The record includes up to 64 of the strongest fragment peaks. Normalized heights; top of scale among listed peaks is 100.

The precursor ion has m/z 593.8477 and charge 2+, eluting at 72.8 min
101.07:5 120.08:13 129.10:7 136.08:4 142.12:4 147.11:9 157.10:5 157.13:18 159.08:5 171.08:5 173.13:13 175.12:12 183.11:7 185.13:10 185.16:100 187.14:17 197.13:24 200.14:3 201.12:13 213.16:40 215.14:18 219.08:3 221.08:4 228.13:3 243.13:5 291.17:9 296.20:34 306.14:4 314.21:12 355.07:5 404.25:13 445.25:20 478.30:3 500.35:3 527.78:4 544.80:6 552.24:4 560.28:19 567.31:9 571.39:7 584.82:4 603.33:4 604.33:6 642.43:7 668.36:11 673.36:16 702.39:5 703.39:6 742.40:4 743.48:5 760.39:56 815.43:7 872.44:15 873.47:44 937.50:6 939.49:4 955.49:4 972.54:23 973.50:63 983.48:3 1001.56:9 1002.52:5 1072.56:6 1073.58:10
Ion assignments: y_1 175.12 | y_5 445.25 | y_6 560.28 | y_7 673.36 | y_8 760.39 | y_9 873.47 | y_10 972.54 | b_2 215.14 | b_3 314.21 | b_2-H2O 197.13 | b_3-H2O 296.20 | a_2 187.14
Best match: ITVLSIDGGGVR
Chance of being right: 0.90
Calculated mass: 1185.6717 Da
Matched intensity: 36%
Taxon: Marchantia polymorpha
Likely co-fragmented peptide: IVTGFTYLGSK [z=2] - y_1 147.11 | b_2 213.16 | y_3 291.17 | y_4 404.25 | y_5 567.31 | y_6 668.36 | y_7 815.43 | y_9 973.50

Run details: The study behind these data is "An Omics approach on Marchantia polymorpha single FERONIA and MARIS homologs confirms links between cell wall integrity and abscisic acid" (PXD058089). The sample material stems from Marchantia polymorpha. Sample conditions: run type: fraction series; material: thallus with rhizoids; pooled conditions: Tak-1, Tak-2, Mpfer-1, Mpmri-1; extract: strong cation exchange fractionation; fraction: SCX fraction 5. The peptides come from proteins digested with trypsin. Precursors were fragmented using HCD; instrument: Q Exactive Plus.